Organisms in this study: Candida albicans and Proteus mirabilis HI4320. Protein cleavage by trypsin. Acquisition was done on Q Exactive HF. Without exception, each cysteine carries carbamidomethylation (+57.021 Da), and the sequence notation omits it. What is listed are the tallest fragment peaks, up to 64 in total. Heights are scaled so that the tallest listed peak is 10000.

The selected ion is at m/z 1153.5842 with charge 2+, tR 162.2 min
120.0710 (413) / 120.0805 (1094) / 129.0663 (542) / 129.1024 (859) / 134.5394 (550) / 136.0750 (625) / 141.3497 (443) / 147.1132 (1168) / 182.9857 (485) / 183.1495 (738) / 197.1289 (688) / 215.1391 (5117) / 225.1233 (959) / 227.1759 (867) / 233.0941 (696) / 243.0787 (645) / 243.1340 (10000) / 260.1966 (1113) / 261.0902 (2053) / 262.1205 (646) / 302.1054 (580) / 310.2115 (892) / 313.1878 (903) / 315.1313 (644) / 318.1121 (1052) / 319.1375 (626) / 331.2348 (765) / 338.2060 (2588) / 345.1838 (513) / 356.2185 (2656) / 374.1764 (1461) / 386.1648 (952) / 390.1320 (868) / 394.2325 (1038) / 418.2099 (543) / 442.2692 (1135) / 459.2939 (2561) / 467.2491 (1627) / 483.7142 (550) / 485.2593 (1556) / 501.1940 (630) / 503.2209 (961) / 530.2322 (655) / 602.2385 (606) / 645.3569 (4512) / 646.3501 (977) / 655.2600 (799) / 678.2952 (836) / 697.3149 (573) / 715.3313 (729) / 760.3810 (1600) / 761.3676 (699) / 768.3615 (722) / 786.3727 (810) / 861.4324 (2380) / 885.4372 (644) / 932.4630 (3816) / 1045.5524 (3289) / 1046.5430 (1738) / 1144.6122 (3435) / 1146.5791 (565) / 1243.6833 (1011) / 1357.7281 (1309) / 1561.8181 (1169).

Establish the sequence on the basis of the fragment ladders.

A precursor at m/z 1153.5842 with charge 2+ means a neutral mass of 2305.154 Da.

Here is the y series, read from the C-terminus and starting from water plus a proton (19.018):
y1 147.1132: +128.0954 = K
y2 260.1966: +113.0834 = L/I
y3 331.2348: +71.0382 = A
y4 459.2939: +128.0591 = Q
y? 645.3569: +186.0630 = a gap, perhaps W, or A + D, or E + G
y? 760.3810: +115.0241 = D
y? 861.4324: +101.0514 = T
y? 932.4630: +71.0306 = A
y? 1045.5524: +113.0894 = L/I
y? 1144.6122: +99.0598 = V
y? 1243.6833: +99.0711 = V
y? 1357.7281: +114.0448 = N
y? 1561.8181: +204.0900 = a gap, perhaps F + G
Last y ion to MH+: 744.34 = a gap, left open

b ions read from the N-terminal end; the starting point is a proton (1.007):
b2 243.1340: +242.1267 = a gap, perhaps E + L/I, or K + N
b3 356.2185: +113.0845 = L/I
b4 485.2593: +129.0408 = E

Joining the ladders at b 485.2593 and y 1561.8181: 260.09 = a gap, perhaps E + M

The steps fix <gap 242.1267>LE<gap 260.09><gap 204.0900>NVVLATD<gap 186.0630>QALK, where a mass stands for residues that they leave open. L = Leu or Ile.

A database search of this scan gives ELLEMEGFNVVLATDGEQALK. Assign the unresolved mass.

EL accounts for the 242.1267 gap (calc. 242.127).
ME accounts for the 260.09 gap (calc. 260.083).
GF accounts for the 204.0900 gap (calc. 204.090).
GE accounts for the 186.0630 gap (calc. 186.064).
Calculated mass 2305.151 Da; observed 2305.154 Da.

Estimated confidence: 99%
Ions assigned: 120.08 is Imm-F, 129.10 is y1-H2O, 147.11 is y1, 215.14 is a2, 225.12 is b2-H2O, 227.18 is internal LL, 233.09 is internal EM-CO, 243.08 is internal EM-H2O, 243.13 is b2, 260.20 is y2, 261.09 is internal EM, 262.12 is internal FN, 313.19 is internal NVV, 315.13 is internal GEQ, 318.11 is internal MEG, 319.14 is internal GFN, 331.23 is y3, 338.21 is b3-H2O, 356.22 is b3, 374.18 is internal LEM, 386.16 is internal GEQA, 390.13 is internal EME, 418.21 is internal GFNV, 442.27 is y4-NH3, 459.29 is y4, 467.25 is b4-H2O, 485.26 is b4, 645.36 is y6, 760.38 is y7, 861.43 is y8, 932.46 is y9, 1045.55 is y10, 1144.61 is y11, 1243.68 is y12, 1357.73 is y13, 1561.82 is y15